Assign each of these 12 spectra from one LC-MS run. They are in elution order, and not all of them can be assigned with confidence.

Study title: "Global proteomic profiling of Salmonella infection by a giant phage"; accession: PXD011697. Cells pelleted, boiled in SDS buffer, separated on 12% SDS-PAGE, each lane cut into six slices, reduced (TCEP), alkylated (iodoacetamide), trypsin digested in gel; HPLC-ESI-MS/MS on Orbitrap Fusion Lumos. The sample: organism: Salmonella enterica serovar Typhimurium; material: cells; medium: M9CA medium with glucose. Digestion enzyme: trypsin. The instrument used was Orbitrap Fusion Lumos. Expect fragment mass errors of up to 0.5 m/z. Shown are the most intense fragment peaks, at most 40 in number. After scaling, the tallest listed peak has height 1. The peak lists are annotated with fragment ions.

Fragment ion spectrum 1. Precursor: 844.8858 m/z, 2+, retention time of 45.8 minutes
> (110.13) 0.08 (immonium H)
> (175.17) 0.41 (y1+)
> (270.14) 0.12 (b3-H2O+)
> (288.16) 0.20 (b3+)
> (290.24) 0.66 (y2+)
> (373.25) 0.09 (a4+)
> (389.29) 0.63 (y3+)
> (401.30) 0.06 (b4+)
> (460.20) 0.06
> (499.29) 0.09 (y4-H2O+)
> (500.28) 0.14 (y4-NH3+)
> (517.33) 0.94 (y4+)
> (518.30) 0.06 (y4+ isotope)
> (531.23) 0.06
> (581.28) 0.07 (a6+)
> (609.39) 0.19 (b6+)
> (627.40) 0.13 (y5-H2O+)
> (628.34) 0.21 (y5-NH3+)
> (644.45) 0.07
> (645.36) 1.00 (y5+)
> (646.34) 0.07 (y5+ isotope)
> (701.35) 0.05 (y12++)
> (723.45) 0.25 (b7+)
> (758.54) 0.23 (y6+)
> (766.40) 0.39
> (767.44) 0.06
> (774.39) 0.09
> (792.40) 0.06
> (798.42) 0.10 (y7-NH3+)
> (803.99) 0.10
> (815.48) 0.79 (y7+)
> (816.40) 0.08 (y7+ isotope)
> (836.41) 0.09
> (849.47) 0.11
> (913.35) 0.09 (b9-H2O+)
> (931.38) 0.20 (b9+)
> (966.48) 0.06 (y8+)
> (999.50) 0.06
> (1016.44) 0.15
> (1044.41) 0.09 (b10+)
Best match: ATDIAHNC(+47.98)GLQQVDR
Estimated probability: 90%
Mods: trioxidation on C8
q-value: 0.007

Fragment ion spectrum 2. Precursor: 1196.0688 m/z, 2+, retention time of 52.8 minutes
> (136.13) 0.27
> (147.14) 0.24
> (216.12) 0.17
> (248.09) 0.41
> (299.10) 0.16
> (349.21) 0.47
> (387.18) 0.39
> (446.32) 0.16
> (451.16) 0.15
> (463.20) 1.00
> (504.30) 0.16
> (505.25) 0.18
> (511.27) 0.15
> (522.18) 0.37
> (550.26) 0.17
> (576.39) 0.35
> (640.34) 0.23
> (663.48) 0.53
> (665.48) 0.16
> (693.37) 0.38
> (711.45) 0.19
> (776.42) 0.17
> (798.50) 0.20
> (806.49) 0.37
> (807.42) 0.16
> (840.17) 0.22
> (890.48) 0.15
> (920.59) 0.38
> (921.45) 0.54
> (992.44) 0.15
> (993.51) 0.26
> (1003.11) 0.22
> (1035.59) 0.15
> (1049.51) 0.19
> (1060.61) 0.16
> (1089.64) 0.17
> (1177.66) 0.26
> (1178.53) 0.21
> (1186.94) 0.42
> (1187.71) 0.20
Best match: unknown

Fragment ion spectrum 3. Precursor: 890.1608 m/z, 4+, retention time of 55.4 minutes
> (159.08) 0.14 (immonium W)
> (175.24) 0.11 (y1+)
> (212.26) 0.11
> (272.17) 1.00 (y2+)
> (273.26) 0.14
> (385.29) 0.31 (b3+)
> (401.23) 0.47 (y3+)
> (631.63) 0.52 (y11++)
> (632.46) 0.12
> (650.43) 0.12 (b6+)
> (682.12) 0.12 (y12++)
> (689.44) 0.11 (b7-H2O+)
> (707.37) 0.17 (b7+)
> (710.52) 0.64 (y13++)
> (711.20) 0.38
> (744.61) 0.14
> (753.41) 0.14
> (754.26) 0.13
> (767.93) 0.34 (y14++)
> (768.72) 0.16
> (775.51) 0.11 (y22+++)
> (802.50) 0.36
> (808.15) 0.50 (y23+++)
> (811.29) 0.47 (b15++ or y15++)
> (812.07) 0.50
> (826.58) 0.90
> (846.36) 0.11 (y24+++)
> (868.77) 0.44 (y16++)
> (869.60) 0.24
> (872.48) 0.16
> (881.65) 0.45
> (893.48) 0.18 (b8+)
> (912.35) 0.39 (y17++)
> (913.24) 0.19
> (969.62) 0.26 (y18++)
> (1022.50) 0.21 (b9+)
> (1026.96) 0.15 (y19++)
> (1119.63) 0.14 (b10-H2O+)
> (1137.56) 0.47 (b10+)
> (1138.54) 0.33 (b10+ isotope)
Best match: EVRPPAGWEDPNGTNNSDSN(+0.98)GTPQAPRPVDEPR
Estimated probability: 85%
Mods: deamidation on N20

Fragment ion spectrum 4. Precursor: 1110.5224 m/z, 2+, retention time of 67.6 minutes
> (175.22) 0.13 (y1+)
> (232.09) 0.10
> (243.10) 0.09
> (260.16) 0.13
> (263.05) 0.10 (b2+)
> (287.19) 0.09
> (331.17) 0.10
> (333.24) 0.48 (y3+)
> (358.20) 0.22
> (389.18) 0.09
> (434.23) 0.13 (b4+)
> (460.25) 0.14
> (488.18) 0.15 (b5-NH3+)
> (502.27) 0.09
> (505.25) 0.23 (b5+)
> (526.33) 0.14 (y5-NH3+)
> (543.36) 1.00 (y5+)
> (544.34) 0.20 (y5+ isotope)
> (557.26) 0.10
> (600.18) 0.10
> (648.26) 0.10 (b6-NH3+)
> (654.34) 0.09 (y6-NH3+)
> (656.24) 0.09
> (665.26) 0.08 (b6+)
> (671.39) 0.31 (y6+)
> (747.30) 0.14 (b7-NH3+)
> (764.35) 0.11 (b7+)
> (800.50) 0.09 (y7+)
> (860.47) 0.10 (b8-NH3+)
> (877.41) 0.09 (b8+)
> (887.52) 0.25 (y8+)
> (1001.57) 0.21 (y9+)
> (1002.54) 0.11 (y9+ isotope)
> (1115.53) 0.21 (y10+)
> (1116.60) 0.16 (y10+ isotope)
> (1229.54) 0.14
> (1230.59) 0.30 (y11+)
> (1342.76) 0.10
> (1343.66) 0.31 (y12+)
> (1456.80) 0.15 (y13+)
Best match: FDGNAC(+57.02)VLLN(+0.98)NNSEQPIGTR
Estimated probability: 35%
Lower-ranked matches: FDGNAC(+57.02)VLLNN(+0.98)NSEQPIGTR (confidence 30%); FDGNAC(+57.02)VLLNNN(+0.98)SEQPIGTR (confidence 25%)
The peaks do not settle the modification site.

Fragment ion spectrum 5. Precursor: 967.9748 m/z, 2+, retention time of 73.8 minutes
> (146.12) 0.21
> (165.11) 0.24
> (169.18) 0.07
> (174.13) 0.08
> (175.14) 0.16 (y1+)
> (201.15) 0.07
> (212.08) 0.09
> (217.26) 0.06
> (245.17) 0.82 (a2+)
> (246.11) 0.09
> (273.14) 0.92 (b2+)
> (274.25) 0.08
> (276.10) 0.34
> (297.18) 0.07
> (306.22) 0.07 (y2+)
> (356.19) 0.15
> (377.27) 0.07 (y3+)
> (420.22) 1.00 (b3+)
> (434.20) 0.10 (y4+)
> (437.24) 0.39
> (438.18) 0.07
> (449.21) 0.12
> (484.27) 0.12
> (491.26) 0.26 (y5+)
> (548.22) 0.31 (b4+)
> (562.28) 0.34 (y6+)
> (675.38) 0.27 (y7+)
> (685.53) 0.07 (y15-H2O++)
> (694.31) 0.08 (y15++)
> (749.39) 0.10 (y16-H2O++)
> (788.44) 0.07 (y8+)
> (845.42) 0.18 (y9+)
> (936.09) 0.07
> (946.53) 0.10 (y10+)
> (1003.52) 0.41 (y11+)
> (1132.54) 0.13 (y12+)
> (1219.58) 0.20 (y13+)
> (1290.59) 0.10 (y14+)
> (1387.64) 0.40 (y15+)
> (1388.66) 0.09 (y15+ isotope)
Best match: (+26.02)-VFM(+15.99)QPASEGTGIIAGGAMR
Estimated probability: 85%
Mods: an acetaldehyde adduct on the N-terminus and oxidation on M3
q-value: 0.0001

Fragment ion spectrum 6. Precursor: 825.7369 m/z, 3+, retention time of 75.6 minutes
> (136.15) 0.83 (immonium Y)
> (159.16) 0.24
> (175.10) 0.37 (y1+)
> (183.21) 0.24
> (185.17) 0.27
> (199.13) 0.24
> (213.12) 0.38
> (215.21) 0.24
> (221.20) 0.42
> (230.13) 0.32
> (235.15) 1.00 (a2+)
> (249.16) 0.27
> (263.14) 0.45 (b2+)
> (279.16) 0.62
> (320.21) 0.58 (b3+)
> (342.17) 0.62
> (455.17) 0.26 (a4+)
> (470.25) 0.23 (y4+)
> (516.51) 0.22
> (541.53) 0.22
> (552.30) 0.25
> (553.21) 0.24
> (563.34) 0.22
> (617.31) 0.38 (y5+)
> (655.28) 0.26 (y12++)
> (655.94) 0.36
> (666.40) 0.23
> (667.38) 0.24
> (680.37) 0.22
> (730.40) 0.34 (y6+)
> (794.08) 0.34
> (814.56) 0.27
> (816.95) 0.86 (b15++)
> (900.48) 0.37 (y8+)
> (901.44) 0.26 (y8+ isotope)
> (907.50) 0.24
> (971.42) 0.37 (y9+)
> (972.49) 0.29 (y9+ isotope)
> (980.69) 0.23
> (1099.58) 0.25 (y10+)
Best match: VYGYN(+0.98)NIPDEPIQAGLIM(+15.99)GTHR
Estimated probability: 40%
Lower-ranked matches: VYGYNN(+0.98)IPDEPIQAGLIM(+15.99)GTHR (confidence 40%)
The peaks do not settle the modification site.

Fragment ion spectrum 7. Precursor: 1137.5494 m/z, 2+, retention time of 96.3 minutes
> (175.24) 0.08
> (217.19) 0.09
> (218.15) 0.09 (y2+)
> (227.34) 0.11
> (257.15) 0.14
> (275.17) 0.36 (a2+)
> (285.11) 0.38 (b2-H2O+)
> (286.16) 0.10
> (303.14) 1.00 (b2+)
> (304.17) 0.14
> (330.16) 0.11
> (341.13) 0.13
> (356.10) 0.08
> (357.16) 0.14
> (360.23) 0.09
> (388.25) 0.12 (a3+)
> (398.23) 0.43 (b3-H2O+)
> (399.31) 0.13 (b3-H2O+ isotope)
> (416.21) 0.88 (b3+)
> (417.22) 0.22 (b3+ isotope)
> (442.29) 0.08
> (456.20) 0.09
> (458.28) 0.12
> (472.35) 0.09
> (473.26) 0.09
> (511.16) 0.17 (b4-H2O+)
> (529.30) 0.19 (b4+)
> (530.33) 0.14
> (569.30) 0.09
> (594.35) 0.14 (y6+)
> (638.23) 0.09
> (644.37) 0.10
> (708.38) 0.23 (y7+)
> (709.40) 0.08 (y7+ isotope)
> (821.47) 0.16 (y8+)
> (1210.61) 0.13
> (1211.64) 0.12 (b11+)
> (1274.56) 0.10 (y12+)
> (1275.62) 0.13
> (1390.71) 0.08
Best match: (+26.02)-EM(+15.99)LIADGIDPNELLNSMSAAK
Estimated probability: 35%

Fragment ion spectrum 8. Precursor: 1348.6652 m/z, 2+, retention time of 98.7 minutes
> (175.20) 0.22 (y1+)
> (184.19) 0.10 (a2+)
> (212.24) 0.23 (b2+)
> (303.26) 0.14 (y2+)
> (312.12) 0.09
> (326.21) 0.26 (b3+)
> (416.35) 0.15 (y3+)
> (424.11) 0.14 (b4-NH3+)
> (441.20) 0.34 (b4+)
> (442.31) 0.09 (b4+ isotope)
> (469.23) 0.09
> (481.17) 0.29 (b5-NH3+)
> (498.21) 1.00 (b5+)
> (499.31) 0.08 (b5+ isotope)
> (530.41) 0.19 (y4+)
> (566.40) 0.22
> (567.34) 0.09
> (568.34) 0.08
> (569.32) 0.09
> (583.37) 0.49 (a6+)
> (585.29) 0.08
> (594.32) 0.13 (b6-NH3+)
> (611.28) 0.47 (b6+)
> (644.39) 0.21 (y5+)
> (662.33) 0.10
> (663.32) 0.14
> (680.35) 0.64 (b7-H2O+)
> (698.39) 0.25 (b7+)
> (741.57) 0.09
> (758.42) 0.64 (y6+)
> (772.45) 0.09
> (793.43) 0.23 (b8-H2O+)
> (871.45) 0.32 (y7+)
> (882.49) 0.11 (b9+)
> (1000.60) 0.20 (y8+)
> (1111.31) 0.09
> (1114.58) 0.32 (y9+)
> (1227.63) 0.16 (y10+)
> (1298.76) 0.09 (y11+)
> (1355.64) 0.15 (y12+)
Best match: (+26.02)-NANDGISIAQTTEGALNEINNNLQR
Estimated probability: 90%
Mods: an acetaldehyde adduct on the N-terminus
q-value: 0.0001

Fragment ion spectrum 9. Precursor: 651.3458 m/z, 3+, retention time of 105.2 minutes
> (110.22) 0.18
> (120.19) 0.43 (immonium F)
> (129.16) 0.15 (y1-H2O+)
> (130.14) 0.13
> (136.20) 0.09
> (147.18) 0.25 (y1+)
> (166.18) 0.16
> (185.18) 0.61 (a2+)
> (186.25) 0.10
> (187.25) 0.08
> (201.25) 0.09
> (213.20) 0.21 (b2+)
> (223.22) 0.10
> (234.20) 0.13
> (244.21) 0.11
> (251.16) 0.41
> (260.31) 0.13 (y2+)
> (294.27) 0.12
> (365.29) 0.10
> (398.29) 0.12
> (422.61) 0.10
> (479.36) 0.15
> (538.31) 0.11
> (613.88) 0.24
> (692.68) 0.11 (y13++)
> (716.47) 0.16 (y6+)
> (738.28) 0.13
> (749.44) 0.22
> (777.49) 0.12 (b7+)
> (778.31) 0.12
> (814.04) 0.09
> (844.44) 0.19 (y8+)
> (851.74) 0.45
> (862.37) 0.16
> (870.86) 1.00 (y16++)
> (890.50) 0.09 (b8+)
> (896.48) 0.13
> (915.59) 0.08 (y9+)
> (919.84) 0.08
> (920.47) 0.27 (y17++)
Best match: IVNELEGIFAGAGWNVIK plus a sodium ion in place of a proton (+21.982 Da), site not determined
Estimated probability: 90%

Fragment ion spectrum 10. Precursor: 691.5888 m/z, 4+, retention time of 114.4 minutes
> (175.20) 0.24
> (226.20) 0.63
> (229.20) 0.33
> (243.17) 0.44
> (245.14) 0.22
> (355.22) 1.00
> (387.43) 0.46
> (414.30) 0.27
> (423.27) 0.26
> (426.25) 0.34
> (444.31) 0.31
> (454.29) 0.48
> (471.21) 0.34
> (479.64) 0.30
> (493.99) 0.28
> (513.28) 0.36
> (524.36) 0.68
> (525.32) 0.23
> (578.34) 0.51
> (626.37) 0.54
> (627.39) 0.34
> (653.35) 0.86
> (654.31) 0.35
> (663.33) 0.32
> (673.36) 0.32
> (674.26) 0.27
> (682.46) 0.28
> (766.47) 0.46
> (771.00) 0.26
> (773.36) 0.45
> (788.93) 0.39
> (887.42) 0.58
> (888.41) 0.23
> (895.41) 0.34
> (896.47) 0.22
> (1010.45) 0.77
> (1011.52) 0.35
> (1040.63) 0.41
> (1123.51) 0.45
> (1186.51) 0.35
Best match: no reliable match

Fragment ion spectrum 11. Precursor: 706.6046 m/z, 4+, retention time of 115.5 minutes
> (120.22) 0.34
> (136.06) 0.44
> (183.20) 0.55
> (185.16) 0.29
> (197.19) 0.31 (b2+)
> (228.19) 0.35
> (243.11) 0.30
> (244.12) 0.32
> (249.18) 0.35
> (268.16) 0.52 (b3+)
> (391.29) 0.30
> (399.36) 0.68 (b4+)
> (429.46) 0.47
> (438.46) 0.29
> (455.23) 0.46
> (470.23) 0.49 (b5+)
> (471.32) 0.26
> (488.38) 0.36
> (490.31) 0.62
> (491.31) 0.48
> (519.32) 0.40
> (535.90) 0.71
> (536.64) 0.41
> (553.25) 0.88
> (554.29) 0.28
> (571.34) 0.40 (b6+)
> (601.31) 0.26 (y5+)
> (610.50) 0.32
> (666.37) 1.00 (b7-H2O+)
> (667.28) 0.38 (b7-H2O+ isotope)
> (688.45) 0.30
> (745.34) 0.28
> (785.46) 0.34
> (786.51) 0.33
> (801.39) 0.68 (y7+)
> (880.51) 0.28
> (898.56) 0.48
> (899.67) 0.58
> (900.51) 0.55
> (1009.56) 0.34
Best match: (+26.02)-LGAMATINQVIDQETAQLVAEEMGHK
Estimated probability: 40%

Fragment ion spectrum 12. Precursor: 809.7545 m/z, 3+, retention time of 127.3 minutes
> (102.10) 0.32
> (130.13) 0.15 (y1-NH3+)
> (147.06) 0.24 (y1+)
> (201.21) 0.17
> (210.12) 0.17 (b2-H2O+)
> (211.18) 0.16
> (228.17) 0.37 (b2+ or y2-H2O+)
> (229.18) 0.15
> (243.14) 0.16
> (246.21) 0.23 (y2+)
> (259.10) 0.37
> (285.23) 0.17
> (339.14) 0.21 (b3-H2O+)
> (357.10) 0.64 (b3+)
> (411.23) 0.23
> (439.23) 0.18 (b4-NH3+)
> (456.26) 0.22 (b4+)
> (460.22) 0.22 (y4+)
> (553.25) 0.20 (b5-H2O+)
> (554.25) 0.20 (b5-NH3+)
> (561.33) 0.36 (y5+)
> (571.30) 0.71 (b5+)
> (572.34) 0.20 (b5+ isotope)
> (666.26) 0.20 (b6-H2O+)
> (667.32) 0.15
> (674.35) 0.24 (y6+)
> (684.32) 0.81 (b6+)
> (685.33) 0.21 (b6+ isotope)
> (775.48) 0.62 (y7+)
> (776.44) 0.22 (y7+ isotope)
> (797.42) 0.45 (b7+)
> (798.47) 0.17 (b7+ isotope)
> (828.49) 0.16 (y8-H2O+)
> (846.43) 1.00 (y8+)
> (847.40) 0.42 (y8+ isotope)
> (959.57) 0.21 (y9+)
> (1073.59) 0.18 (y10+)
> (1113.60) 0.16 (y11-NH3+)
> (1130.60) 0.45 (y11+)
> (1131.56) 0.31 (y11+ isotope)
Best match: (+42.01)-ANEVDLLEEELGNLATLTDVVK
Estimated probability: 75%